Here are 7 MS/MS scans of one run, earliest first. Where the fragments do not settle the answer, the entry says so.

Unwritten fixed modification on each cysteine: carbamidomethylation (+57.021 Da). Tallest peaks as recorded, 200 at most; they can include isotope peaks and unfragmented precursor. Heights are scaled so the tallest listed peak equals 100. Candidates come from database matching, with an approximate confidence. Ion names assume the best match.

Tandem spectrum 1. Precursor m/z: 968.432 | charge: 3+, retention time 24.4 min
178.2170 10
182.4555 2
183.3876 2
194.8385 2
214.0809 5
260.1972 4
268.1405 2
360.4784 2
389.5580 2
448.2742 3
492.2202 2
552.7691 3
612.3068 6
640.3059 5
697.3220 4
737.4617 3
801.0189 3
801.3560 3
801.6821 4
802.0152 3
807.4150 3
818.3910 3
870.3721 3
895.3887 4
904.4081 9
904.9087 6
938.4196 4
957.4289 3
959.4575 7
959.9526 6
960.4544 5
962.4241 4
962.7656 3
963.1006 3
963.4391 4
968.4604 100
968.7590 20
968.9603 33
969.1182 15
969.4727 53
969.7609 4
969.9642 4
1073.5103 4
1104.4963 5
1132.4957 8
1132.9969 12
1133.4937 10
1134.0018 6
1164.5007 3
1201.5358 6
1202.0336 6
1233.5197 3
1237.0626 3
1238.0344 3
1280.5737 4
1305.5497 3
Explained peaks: 214.0809 (b3-H2O), 260.1972 (y2), 448.2742 (y4), 612.3068 (a7), 640.3059 (b7), 697.3220 (b8), 807.4150 (y7), 962.4241 (prec-H2O+++), 962.7656 (prec-H2O+++ isotope), 963.1006 (prec-H2O+++ 2nd isotope), 963.4391 (prec-H2O+++ 3rd isotope), 1073.5103 (y9), 1132.4957 (y20++), 1132.9969 (y20++ isotope), 1133.4937 (y20++ 2nd isotope), 1134.0018 (y20++ 3rd isotope), 1233.5197 (y10)
Peptide candidates:
1) GSSLSAHGPEAHATETHCHETEESTIK	90%
Share of listed intensity explained: 19%; Bond coverage: 7 of 26; Measured neutral mass: 2902.274 Da

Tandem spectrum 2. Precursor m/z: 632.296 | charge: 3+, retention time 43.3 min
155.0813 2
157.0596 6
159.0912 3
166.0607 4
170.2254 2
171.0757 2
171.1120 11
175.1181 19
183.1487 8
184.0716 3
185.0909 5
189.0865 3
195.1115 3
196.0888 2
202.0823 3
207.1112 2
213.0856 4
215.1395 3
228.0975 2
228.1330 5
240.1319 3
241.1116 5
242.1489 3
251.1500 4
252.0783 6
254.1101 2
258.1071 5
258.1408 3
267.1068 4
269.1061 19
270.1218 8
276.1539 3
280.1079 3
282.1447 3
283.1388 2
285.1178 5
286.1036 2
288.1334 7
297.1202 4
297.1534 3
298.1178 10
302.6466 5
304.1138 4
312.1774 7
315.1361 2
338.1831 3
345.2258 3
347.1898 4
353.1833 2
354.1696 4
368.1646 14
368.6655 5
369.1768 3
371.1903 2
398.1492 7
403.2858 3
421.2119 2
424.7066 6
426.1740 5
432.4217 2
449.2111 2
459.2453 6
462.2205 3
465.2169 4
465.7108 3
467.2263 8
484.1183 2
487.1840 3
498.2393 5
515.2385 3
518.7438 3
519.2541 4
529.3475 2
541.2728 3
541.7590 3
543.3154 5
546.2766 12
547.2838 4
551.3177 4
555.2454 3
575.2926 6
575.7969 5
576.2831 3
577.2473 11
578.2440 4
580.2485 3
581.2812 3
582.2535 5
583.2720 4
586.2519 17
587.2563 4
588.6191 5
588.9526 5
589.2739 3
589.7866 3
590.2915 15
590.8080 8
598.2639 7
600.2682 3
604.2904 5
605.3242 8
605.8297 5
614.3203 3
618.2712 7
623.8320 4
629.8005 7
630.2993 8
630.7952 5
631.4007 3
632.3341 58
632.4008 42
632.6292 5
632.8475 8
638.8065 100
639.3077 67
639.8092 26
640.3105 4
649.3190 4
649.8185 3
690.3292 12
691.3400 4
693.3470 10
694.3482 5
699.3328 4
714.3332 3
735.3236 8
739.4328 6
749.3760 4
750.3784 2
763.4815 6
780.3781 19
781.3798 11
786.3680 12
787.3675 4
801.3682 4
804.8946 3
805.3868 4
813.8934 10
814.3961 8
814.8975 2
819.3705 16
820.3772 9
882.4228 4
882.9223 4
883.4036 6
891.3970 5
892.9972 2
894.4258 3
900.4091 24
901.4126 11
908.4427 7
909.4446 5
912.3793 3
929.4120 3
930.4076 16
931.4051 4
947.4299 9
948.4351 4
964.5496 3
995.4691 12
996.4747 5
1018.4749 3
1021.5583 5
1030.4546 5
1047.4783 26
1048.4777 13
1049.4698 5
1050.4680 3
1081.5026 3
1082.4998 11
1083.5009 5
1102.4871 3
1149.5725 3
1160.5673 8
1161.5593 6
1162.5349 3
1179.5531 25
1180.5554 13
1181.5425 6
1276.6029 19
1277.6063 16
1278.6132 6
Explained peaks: 175.1181 (y1), 241.1116 (a2), 269.1061 (b2), 285.1178 (y4-NH3++), 312.1774 (y2), 338.1831 (int. SLH), 368.1646 (b6++), 368.6655 (b6++ isotope), 398.1492 (b3), 424.7066 (b7++), 467.2263 (int. HESL), 498.2393 (b8++), 515.2385 (y8-H2O++), 580.2485 (b5-H2O), 586.2519 (y4), 587.2563 (y4 isotope), 588.6191 (y14+++), 588.9526 (y14+++ isotope), 598.2639 (b5), 649.3190 (y10++), 649.8185 (y10++ isotope), 699.3328 (y5), 735.3236 (b6), 749.3760 (y12++), 786.3680 (y6), 787.3675 (y6 isotope), 804.8946 (y13-H2O++), 805.3868 (y13-NH3++), 813.8934 (y13++), 814.3961 (y13++ isotope), 814.8975 (y13++ 2nd isotope), 882.4228 (y14++), 882.9223 (y14++ isotope), 900.4091 (y7), 901.4126 (y7 isotope), 995.4691 (b8), 996.4747 (b8 isotope), 1030.4546 (y8-NH3), 1047.4783 (y8), 1048.4777 (y8 isotope), 1160.5673 (y9)
Peptide candidates:
1) MHESLHLFNSICNHR	99%
Share of listed intensity explained: 25%; Bond coverage: 12 of 14; Measured neutral mass: 1893.866 Da
Probably co-isolated: LGGSTSDPPSSQSFSFHR (3+), giving 171.1120 (b2), 228.1330 (b3), 459.2453 (y3), 546.2766 (y4), 618.2712 (b7), 693.3470 (y5), 780.3781 (y6), 908.4427 (y7), 1082.4998 (y9), 1179.5531 (y10), 1276.6029 (y11)

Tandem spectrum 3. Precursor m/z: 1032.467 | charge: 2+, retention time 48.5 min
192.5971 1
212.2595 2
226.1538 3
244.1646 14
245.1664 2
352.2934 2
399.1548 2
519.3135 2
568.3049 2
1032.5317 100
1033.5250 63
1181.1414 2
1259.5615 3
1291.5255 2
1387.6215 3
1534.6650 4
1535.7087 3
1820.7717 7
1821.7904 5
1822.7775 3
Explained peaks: 226.1538 (y2-H2O), 244.1646 (y2), 245.1664 (y2 isotope), 1259.5615 (y11), 1387.6215 (y12), 1820.7717 (b16), 1821.7904 (b16 isotope)
Peptide candidates:
1) ESAELFQSDEMRPANDPK	60%
Measured neutral mass: 2062.919 Da

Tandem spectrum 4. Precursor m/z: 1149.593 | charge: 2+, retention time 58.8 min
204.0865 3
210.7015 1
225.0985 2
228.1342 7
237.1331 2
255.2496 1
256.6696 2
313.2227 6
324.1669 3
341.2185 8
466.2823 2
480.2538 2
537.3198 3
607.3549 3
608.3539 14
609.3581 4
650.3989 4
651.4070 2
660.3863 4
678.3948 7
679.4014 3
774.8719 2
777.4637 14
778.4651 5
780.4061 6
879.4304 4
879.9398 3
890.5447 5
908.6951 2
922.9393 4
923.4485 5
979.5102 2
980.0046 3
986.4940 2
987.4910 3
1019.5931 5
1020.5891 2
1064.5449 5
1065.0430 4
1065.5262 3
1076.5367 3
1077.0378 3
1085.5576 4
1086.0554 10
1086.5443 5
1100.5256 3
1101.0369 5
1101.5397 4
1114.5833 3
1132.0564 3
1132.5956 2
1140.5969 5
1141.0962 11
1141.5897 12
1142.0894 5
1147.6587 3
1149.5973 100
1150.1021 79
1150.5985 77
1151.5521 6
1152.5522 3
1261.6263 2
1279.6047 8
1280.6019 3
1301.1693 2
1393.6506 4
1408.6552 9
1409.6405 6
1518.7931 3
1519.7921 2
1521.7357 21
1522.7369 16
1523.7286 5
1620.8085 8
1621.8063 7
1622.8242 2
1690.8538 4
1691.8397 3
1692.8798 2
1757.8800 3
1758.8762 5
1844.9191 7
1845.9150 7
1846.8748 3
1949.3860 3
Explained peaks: 225.0985 (int. SH), 228.1342 (b3), 313.2227 (a4), 324.1669 (int. SHV), 341.2185 (b4), 466.2823 (y3), 537.3198 (y4), 608.3539 (y5), 609.3581 (y5 isotope), 650.3989 (a7), 651.4070 (a7 isotope), 660.3863 (b7-H2O), 678.3948 (b7), 679.4014 (b7 isotope), 777.4637 (b8), 778.4651 (b8 isotope), 780.4061 (y7), 879.4304 (y15++), 879.9398 (y15++ isotope), 890.5447 (b9), 922.9393 (y16++), 923.4485 (y16++ isotope), 979.5102 (y17++), 980.0046 (y17++ isotope), 1019.5931 (b10), 1020.5891 (b10 isotope), 1064.5449 (y19++), 1065.0430 (y19++ isotope), 1076.5367 (b20++), 1077.0378 (b20++ isotope), 1140.5969 (prec-H2O++), 1141.0962 (prec-NH3++), 1141.5897 (prec-NH3++ isotope), 1142.0894 (prec-NH3++ 2nd isotope), 1147.6587 (b11), 1149.5973 (prec++), 1150.1021 (prec++ isotope), 1150.5985 (prec++ 2nd isotope), 1151.5521 (y10), 1152.5522 (y10 isotope), 1279.6047 (y11), 1280.6019 (y11 isotope), 1408.6552 (y12), 1518.7931 (b14), 1519.7921 (b14 isotope), 1521.7357 (y13), 1522.7369 (y13 isotope), 1523.7286 (y13 2nd isotope), 1620.8085 (y14), 1621.8063 (y14 isotope), 1690.8538 (b16), 1757.8800 (y15), 1758.8762 (y15 isotope), 1844.9191 (y16), 1845.9150 (y16 isotope)
Peptide candidates:
1) AVGLISHVLEQNQEGDAAYRK	99%
Share of listed intensity explained: 86%; Bond coverage: 15 of 20; Measured neutral mass: 2297.171 Da

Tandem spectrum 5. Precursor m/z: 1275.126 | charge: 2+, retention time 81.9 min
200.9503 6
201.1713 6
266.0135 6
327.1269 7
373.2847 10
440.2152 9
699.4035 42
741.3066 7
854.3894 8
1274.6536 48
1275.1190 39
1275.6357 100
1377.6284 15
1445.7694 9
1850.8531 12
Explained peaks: 373.2847 (y3), 440.2152 (int. PNDL), 699.4035 (y6), 741.3066 (b6), 854.3894 (b7), 1377.6284 (b12), 1850.8531 (b16)
Peptide candidates:
1) SCENIHLHSEAVLCTVPNDLLK	60%
Measured neutral mass: 2548.237 Da

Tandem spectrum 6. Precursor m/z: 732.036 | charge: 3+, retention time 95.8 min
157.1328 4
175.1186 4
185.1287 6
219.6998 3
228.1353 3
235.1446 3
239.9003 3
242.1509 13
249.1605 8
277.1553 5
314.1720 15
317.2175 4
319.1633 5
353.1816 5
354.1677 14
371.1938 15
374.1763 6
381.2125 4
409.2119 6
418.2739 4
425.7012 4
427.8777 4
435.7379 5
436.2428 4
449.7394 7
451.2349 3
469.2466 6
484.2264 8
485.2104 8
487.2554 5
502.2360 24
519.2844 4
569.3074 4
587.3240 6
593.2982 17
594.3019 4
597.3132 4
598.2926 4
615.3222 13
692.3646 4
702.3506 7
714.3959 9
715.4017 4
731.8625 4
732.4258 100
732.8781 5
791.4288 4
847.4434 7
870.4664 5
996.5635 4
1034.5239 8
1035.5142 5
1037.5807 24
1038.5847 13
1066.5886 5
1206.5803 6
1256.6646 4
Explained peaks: 249.1605 (a2), 277.1553 (b2), 381.2125 (y3), 449.7394 (b7++), 593.2982 (y5), 594.3019 (y5 isotope), 692.3646 (y6), 702.3506 (b11++), 791.4288 (y7), 1034.5239 (y9)
Peptide candidates:
1) YLLHFSHYVNEVVPDSFK	90%
Share of listed intensity explained: 14%; Bond coverage: 7 of 17; Measured neutral mass: 2193.086 Da

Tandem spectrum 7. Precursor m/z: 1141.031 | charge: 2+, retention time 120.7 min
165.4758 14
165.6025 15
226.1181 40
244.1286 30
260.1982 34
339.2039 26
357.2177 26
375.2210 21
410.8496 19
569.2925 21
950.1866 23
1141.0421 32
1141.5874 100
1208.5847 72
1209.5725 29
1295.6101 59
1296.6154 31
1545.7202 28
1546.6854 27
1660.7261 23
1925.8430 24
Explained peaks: 226.1181 (b2-H2O), 244.1286 (b2), 260.1982 (y2), 339.2039 (b3-H2O), 357.2177 (b3), 375.2210 (y3), 1208.5847 (y10), 1295.6101 (y11), 1296.6154 (y11 isotope), 1545.7202 (y13), 1660.7261 (y14)
Peptide candidates:
1) DKLTYDSYSPDTFLEMDLK	90%
Share of listed intensity explained: 56%; Bond coverage: 8 of 18; Measured neutral mass: 2280.047 Da

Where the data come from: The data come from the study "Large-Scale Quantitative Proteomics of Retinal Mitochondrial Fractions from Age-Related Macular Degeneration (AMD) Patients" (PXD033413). Sample species: Homo sapiens. Sample details: material: retinal pigment epithelium, organelle-enriched fraction; clinical group: early AMD (Minnesota Grading System stage 2). Digestion of the proteins employed trypsin. Instrument = Orbitrap Fusion Lumos.